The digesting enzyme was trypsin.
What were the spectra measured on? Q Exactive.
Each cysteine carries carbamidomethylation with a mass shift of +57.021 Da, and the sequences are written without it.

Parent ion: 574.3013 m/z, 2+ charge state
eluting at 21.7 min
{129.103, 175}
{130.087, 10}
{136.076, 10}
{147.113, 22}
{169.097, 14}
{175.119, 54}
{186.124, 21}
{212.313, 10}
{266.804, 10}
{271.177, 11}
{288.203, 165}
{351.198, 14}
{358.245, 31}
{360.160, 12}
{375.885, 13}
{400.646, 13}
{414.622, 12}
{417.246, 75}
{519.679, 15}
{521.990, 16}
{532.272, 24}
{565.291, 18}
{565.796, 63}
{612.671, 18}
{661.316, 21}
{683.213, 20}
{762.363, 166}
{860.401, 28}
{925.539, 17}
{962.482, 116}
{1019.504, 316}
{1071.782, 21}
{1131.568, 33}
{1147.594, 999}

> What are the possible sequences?
KGSITEDELR (99%)

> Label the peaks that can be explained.
169.10: b2-NH3; 175.12: y1; 186.12: b2; 271.18: y2-NH3; 288.20: y2; 417.25: y3; 532.27: y4; 565.29: prec-H2O(2+); 661.32: y5; 762.36: y6; 860.40: b8; 962.48: y8; 1019.50: y9; 1147.59: prec

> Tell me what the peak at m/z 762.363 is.
For m/z 762.363, the assignment is y6: the last 6 residues (TEDELR), charge 1+.

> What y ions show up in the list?
y1, y2, y3, y4, y5, y6, y8 and y9.